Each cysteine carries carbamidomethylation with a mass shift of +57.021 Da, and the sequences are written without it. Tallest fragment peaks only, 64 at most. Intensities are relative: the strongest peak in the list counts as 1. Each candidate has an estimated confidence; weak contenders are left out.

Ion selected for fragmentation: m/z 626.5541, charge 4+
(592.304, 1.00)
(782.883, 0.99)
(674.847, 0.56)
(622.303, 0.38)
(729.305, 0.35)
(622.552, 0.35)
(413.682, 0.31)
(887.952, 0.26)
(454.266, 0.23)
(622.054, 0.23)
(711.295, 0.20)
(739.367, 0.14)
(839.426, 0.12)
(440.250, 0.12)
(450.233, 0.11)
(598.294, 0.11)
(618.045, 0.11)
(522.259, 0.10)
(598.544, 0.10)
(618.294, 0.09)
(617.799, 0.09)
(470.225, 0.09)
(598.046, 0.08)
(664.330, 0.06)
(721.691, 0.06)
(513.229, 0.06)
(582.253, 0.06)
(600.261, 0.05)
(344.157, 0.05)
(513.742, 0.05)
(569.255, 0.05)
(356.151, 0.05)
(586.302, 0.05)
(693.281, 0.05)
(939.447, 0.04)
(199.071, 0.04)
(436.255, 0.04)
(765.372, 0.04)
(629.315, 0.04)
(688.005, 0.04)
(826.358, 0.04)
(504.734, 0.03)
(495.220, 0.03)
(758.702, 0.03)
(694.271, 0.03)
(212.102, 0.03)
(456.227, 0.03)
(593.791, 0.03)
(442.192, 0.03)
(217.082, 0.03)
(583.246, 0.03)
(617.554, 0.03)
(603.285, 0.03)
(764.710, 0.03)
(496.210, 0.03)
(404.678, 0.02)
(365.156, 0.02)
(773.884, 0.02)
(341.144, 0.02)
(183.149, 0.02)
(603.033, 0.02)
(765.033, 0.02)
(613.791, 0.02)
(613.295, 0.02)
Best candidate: NPETASEPLSEPESQRKEFAEK (confidence 80%); PNETASEPLSEPESQRKEFAEK (confidence 10%)
The peaks leave doubt about the order of one residue pair.
Marked peaks under the best match:
199.071: SE-H2O internal
212.102: b(2)
217.082: SE internal
341.144: b(3)
442.192: b(4)
450.233: y(11)³⁺
495.220: b(5)-H2O
513.229: b(5)
522.259: y(13)³⁺
582.253: b(6)-H2O
592.304: y(15)³⁺
598.046: y(21)⁴⁺
598.294: PESQR internal
600.261: b(6)
622.054: p-H2O⁴⁺
622.303: p-NH3⁴⁺
622.552: p-NH3⁴⁺ isotope
664.330: y(17)³⁺
674.847: y(11)²⁺
688.005: y(18)³⁺
711.295: b(7)-H2O
721.691: y(19)³⁺
729.305: b(7)
739.367: y(12)²⁺
764.710: y(20)³⁺
773.884: y(13)-H2O²⁺
782.883: y(13)²⁺
826.358: b(8)
839.426: y(14)²⁺
887.952: y(15)²⁺
939.447: b(9)

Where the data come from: Which fragmentation method? HCD. Source: synthetic peptides.